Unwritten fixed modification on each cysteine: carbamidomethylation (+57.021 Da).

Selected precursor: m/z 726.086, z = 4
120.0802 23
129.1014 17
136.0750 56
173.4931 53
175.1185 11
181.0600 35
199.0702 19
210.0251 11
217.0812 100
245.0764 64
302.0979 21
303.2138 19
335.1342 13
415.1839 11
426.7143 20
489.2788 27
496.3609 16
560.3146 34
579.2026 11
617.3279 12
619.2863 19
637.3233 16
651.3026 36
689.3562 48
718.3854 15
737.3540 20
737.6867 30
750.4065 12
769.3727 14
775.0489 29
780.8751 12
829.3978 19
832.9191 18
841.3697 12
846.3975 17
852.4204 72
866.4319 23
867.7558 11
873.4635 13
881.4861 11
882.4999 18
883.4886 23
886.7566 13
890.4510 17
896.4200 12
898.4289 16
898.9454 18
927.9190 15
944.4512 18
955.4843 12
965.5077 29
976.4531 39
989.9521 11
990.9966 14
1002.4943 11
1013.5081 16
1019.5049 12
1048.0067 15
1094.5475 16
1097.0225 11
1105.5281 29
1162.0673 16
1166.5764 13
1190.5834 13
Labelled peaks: 175.1185 is y1; 303.2138 is y2; 489.2788 is y4; 560.3146 is y5; 689.3562 is y6; 852.4204 is y7; 426.7143 is y7²⁺; 965.5077 is y8; 1094.5475 is y9; 832.9191 is y14²⁺; 898.4289 is y15²⁺; 1048.0067 is y18²⁺; 1105.5281 is y19²⁺; 737.3540 is y19³⁺; 1162.0673 is y20²⁺; 775.0489 is y20³⁺; 829.3978 is y21³⁺; 245.0764 is b2; 302.0979 is b3; 579.2026 is b5; 1097.0225 is y19-NH3²⁺; 217.0812 is a2; 335.1342 is internal GNY; 415.1839 is internal LDDA; 136.0750 is imm. Y; 737.6867 is y19³⁺ M+1
Possible peptides:
  DEGNYLDDALMKQDAQELYEAGEKR, 99%
Modified residues: none
Molecular formula: C122H189N33O47S
Theoretical neutral mass: 2900.3134 Da
Explained intensity: 53%
Bond coverage: 16 of 24
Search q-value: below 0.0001
Precursor neutral mass: 2900.315 Da
Likely also present: THLSEVQAFFENQSEATLK [z=3] - 866.4319 is b8; 890.4510 is y8; 1013.5081 is b9; 1019.5049 is y9

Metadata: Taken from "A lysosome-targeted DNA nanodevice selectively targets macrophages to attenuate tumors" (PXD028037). This sample is of Mus musculus origin. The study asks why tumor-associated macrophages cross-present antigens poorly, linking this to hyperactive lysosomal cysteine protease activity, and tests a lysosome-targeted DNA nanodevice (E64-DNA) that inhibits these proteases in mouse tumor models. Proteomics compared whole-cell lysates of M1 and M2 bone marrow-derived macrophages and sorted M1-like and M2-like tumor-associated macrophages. Proteolysis was carried out with trypsin. Instrument = Orbitrap Fusion Lumos; fragmentation = HCD.